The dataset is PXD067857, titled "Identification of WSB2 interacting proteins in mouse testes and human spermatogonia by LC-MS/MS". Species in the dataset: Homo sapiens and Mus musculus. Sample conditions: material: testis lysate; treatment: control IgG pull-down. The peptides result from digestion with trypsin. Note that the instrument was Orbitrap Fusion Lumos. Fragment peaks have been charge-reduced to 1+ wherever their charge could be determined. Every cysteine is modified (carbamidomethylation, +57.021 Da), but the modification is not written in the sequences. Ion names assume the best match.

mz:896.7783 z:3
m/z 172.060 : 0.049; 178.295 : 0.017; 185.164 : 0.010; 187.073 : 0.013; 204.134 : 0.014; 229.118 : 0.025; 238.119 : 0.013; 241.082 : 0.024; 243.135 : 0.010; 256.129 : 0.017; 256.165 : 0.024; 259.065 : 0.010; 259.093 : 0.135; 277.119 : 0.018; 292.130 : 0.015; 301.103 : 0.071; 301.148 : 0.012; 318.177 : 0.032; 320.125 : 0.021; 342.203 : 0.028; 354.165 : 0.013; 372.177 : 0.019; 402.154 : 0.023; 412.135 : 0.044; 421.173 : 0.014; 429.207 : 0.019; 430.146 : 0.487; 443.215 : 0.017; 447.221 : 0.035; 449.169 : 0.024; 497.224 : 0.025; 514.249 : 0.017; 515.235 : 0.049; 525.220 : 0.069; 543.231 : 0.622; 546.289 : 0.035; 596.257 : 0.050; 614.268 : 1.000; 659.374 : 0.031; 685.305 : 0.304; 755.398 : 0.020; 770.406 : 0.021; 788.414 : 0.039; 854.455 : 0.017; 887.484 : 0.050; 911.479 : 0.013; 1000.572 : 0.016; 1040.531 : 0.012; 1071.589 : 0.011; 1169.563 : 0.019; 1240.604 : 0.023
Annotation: 204.13 y2 +GK, 318.18 y3 +N, 447.22 y4 +E, 546.29 y5 +V, 659.37 y6 +L, 788.41 y7 +E, 887.48 y8 +V, 1000.57 y9 +I, 292.13 b3 +SGF, 421.17 b4 +E, 301.15 y3-NH3, 429.21 y4-H2O, 770.41 y7-H2O
Best match: SGFEPASLK(fo)EEVGEEAIVELVENGK, 25%; alternatively (fo)-SGFEPASLKEEVGEEAIVELVENGK, 5%
Same sequence; the site is what is uncertain.
Measured neutral mass: 2687.313 Da